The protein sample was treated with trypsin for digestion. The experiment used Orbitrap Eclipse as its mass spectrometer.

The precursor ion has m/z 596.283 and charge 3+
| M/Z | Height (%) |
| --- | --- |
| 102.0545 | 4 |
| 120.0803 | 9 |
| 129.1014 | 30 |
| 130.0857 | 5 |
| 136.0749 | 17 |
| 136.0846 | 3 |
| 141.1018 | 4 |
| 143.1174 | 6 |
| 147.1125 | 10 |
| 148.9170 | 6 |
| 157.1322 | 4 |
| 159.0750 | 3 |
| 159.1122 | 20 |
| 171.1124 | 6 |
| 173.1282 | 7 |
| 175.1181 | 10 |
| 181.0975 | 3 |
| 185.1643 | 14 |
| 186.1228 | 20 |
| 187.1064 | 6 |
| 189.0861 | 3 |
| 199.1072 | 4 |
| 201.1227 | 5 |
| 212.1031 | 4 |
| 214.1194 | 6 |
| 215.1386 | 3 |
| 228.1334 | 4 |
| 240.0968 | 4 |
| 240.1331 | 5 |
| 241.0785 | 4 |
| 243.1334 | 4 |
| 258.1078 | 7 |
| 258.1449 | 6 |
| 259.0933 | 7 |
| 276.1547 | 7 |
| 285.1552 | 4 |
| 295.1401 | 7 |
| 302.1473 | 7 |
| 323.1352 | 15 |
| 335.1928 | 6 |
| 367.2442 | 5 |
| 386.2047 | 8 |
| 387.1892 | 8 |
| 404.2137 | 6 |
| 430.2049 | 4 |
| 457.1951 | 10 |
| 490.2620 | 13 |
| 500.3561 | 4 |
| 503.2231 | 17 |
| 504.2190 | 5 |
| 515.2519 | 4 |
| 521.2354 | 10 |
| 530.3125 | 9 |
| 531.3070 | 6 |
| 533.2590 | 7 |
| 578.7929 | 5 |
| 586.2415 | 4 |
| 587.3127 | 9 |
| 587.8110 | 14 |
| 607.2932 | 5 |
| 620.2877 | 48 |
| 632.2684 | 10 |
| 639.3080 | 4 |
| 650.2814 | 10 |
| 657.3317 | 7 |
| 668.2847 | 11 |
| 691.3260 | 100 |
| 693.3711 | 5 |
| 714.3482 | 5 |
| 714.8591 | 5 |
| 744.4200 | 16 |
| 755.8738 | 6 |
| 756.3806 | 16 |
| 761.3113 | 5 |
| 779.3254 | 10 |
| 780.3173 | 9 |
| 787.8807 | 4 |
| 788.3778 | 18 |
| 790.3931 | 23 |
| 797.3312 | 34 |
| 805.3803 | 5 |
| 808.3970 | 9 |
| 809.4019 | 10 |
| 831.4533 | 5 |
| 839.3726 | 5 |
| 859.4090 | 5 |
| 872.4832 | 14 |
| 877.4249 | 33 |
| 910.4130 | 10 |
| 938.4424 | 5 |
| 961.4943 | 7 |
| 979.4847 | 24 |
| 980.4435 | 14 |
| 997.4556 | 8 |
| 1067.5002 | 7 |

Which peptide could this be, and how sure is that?
EPNPTEEISVASEQEK, 99%

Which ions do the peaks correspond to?
102.05: a(1)
129.10: y(1)-H2O
130.09: y(1)-NH3
143.12: internal-VA-CO
147.11: y(1)
159.08: internal-AS
159.11: internal-SV-CO
171.11: internal-VA
173.13: internal-IS-CO
187.11: internal-SV
199.11: a(2)
201.12: internal-IS
212.10: internal-PN
215.14: internal-EI-CO
240.10: internal-EQ-H2O
243.13: internal-EI
258.11: internal-EQ
258.14: y(2)-H2O
259.09: internal-EE
276.15: y(2)
323.14: b(3)-H2O
386.20: y(3)-H2O
387.19: y(3)-NH3
404.21: y(3)
457.20: internal-PTEE
521.24: b(5)-H2O
533.26: y(4)
620.29: y(5)
650.28: b(6)-H2O
668.28: b(6)
691.33: y(6)
779.33: b(7)-H2O
790.39: y(7)
797.33: b(7)
859.41: y(8)-H2O
877.42: y(8)
910.41: b(8)

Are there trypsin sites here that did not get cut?
No missed sites.

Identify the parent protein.
Sec-independent protein translocase protein TATA, chloroplastic (TATA, Q9XH46, Pisum sativum), residues 110 to 125; the same sequence is also encoded elsewhere (other genes: 1).

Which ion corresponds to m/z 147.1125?
m/z 147.1125 represents y(1), namely the last residue (K), charge 1+.

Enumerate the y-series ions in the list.
y1, y2, y3, y4, y5, y6, y7 and y8.